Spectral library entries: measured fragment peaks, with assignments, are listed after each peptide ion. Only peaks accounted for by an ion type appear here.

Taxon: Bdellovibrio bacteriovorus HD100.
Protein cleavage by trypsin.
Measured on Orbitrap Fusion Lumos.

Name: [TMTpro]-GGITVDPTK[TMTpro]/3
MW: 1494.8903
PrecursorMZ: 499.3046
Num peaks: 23
201.123 7 TV internal
213.087 7 DP internal
215.102 7 VD internal
267.682 7 y2-18^2
305.214 11 tag ion
316.151 9 TVD internal
325.214 51 y3^2
362.236 7 b1
419.258 69 b2
451.321 75 y1
504.347 39 a3
532.342 89 b3
534.357 14 y2-18
552.368 96 y2
605.393 9 a4
615.379 75 b4-18
631.410 12 y3-18
633.390 100 b4
649.421 87 y3
714.446 7 b5-18
732.460 9 b5
764.447 12 y4
847.484 34 b6
Match probability: 0.99

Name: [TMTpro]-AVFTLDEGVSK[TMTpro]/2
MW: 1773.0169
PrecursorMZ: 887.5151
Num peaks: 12
305.213 27 tag ion
348.257 29 a1
376.251 93 b1
451.320 100 y1
475.320 65 b2
538.352 57 y2
622.389 36 b3
694.440 29 y4
723.438 29 b4
823.484 31 y5
938.511 29 y6
951.542 67 b6
Match probability: 0.99

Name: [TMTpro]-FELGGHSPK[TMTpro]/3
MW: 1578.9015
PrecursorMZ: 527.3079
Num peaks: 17
110.071 67 imm. H
225.098 5 HS internal
274.690 8 y2^2
305.213 10 tag ion
377.730 6 y4-18^2
451.319 34 y1
452.283 13 b1
473.259 16 b6^2
516.774 9 b7^2
521.637 13 precursor-17^3
548.372 100 y2
581.324 32 b2
635.404 27 y3
694.411 13 b3
751.428 23 b4
780.458 6 a5
808.450 78 b5
Match probability: 0.99

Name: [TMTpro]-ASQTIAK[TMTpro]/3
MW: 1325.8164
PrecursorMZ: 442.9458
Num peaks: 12
305.214 28 tag ion
348.257 10 a1
376.251 28 b1
445.273 10 b2-18
451.320 69 y1
463.284 26 b2
522.357 100 y2
563.348 7 a3
591.342 49 b3
635.440 10 y3
674.379 32 b4-18
692.391 37 b4
Match probability: 0.99

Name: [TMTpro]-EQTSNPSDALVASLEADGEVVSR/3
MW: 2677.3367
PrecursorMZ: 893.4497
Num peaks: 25
262.149 7 y2
282.108 14 PSD-18 internal
300.118 31 PSD internal
361.217 8 y3
371.154 23 PSDA internal
434.255 7 b1
460.284 9 y4
562.312 7 b2
646.350 39 y6
663.360 11 b3
732.379 7 b4-18
750.394 22 b4
761.376 14 y7
832.412 28 y8
846.424 11 b5-18
864.436 100 b5
943.445 7 y9-18
961.456 39 y9
1074.542 13 y10
1161.573 29 y11
1163.557 13 b8
1232.606 33 y12
1234.587 19 b9
1331.677 15 y13
1347.661 7 b10
Match probability: 0.99

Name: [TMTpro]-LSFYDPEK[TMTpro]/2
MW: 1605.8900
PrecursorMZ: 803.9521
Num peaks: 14
305.214 15 tag ion
390.304 10 a1
418.298 24 b1
451.320 27 y1
505.330 11 b2
624.404 5 a3
652.399 11 b3
677.415 100 y3
792.443 11 y4
815.457 8 b4
930.489 66 b5
955.505 6 y5
1156.587 5 b7
1189.604 9 y7
Match probability: 0.99